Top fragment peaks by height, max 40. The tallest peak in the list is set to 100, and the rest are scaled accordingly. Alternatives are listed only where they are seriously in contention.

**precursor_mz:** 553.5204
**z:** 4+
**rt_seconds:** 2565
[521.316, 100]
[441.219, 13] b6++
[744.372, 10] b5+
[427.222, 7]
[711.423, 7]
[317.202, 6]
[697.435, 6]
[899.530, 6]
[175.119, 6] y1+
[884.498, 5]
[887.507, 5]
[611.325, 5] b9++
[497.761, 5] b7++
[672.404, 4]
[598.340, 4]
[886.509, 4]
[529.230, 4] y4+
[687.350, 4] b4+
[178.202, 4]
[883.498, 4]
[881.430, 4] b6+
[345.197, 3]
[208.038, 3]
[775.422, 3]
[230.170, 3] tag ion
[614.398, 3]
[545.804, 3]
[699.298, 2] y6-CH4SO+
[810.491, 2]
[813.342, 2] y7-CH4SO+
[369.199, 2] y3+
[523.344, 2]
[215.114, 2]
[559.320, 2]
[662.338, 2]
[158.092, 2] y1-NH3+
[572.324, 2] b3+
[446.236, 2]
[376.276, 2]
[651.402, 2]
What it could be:
1. [TMT6plex]-NIDDGHIININSM[Oxidation]C[Carbamidomethyl]GHR [99%]
Modifications: a TMT 6/10/11-plex tag on the N-terminus, oxidation on M13 and carbamidomethylation on C14 | Molecular formula: C87[13C]4H148N29[15N]O30S2 | Mass error: +0.1 ppm | Share of listed intensity explained: 25% | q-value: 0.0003 | Observed mass: 2210.052 Da | Order not shown by the fragments: N1-D3, I8-N9, I10-M13, G15-H16

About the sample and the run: Organism(s): Mus musculus. The sample: run type: fraction series; material: liver; genotype: Hlcs floxed; time: 24 h fasted; tmt mix: eGFP-injected control and iCre-injected Hlcs liver knockout; fraction: 16. Cleaved with trypsin. Which instrument and fragmentation? Orbitrap Fusion Lumos and HCD.